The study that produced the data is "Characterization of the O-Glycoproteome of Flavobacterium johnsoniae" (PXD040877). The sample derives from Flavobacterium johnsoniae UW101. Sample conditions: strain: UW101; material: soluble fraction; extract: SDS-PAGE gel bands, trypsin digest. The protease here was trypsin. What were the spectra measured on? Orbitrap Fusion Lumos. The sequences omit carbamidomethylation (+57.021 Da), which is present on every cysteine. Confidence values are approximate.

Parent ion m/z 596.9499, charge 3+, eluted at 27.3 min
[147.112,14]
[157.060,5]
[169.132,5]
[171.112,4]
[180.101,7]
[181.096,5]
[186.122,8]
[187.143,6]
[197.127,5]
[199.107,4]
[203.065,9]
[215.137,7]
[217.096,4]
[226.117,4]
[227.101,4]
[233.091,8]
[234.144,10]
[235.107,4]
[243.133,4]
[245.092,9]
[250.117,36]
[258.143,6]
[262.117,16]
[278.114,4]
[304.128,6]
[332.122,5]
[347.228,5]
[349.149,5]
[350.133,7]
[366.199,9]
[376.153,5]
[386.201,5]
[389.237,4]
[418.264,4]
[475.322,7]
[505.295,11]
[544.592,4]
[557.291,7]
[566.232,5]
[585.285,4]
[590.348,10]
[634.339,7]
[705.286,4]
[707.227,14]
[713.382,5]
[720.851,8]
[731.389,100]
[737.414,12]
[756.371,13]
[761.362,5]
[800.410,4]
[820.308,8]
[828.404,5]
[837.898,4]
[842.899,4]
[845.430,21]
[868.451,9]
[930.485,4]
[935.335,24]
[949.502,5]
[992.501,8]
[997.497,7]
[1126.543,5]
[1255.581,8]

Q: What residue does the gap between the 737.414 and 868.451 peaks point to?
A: The gap amounts to 131.037; the matching residue is methionine (M) at residue mass 131.040.

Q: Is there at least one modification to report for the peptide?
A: No, nothing to report.

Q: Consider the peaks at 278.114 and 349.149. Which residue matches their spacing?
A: Observed 71.035, residue mass 71.037, matched to alanine (A).

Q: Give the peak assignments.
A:
y1	147.112
y2	234.144
a2	250.117
b2	278.114
b3-NH3	332.122
y3	347.228
b3	349.149
internal AGKE	386.201
y4	475.322
y5	590.348
y12²⁺	720.851
y6	737.414
y13²⁺	756.371
y14²⁺	837.898
y7	868.451
y8	997.497
y9	1126.543
y10	1255.581

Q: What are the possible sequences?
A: NYAGKEEEMFDKLSK (99%)
Looks chimeric with: SDFNPESTGLK, 2+, precursor 597.78. Ions: b2 203.065, b3 350.133, y4 418.264, y5 505.295, y6 634.339, y7 731.389, y8 845.430, y9 992.501